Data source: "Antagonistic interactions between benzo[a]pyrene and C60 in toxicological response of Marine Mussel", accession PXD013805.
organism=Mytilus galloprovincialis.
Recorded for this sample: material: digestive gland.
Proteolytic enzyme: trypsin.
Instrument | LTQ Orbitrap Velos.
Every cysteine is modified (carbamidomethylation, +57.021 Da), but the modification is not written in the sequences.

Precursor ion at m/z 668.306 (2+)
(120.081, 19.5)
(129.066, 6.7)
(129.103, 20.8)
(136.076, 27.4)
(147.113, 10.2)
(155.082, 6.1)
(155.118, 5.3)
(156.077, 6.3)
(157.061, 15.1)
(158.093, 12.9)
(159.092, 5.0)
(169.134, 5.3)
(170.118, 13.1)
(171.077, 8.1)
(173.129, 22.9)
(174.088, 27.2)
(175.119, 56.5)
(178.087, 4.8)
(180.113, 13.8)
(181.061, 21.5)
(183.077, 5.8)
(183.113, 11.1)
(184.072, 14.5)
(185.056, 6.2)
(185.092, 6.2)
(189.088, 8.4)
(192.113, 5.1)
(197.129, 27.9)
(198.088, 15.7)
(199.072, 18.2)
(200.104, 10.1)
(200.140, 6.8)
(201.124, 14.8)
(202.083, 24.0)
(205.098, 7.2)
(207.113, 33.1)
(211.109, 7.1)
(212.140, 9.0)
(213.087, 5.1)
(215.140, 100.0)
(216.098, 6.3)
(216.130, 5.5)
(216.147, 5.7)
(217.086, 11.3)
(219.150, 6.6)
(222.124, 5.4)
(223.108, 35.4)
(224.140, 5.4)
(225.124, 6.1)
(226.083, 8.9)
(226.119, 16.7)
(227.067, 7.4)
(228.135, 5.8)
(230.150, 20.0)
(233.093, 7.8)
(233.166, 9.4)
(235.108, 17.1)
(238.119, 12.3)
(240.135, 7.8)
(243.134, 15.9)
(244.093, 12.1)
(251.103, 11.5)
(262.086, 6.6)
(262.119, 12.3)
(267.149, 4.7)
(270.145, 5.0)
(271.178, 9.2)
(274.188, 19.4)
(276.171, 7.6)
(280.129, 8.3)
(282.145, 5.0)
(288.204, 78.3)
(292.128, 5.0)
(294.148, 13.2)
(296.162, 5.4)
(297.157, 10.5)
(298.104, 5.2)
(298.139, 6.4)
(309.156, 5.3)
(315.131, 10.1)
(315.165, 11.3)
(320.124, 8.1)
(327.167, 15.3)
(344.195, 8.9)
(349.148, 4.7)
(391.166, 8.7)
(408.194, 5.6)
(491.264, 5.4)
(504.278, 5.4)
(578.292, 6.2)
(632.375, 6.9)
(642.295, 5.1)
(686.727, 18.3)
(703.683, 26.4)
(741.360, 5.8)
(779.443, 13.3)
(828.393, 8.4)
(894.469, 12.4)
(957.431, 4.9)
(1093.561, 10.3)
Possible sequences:
1. NSLESYSFNM[+15.9949]K, very likely
Molecular formula: C57H86N14O21S; Theoretical neutral mass: 1334.5813 Da; Intensity explained: 21%; Bonds covered: 6 of 10; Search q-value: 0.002; Measured neutral mass: 1334.597 Da; Order not fixed by the main ion series: N1-S2, E4-Y6, S7-F8
Peak identities: 120.081 immonium F, 129.103 y1-H2O, 136.076 immonium Y, 147.113 y1, 174.088 a2, 184.072 b2-H2O, 185.056 b2-NH3, 202.083 b2, 230.150 y2-CH4SO, 294.148 y2, 297.157 b3-H2O, 298.139 b3-NH3, 315.165 b3, 344.195 y3-CH4SO, 391.166 y3-NH3, 408.194 y3, 491.264 y4-CH4SO, 578.292 y5-CH4SO, 642.295 y5, 741.360 y6-CH4SO, 828.393 y7-CH4SO, 957.431 y8-CH4SO